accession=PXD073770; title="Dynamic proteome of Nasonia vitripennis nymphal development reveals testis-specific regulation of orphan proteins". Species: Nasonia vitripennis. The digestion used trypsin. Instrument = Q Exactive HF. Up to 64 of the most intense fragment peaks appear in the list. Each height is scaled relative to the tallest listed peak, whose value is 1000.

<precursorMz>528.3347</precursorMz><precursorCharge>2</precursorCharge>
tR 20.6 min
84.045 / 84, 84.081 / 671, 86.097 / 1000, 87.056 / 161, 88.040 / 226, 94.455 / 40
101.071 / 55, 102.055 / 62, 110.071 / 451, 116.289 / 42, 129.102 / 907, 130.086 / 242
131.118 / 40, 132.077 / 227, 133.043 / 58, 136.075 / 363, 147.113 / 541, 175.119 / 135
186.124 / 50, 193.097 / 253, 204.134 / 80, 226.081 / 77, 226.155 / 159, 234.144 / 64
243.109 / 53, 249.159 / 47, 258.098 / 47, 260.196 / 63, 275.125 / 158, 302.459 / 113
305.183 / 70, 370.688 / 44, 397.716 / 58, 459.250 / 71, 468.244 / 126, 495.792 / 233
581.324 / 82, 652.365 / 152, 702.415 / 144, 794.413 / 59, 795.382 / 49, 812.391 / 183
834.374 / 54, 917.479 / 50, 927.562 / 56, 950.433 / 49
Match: KPKPFPTLK (prob. 0.99)
PTMs: none | Mass error: +0.9 ppm | Explained intensity: 48% | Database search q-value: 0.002 | Organism: Nasonia vitripennis | Residues whose order the peaks leave open: P4-T7
Fragment ions: y1 at 147.113, y2 at 260.196, y6 at 702.415, y8 at 927.562, b2 at 226.155, y1-H2O at 129.102, y1-NH3 at 130.086, K-NH3 immonium at 84.081, L/I immonium at 86.097
Another precursor seems to contribute: NQC(+57.02)ALYASK (2+), giving y2 at 234.144, b2 at 243.109, y3 at 305.183, y4 at 468.244, y5 at 581.324, y6 at 652.365, y7 at 812.391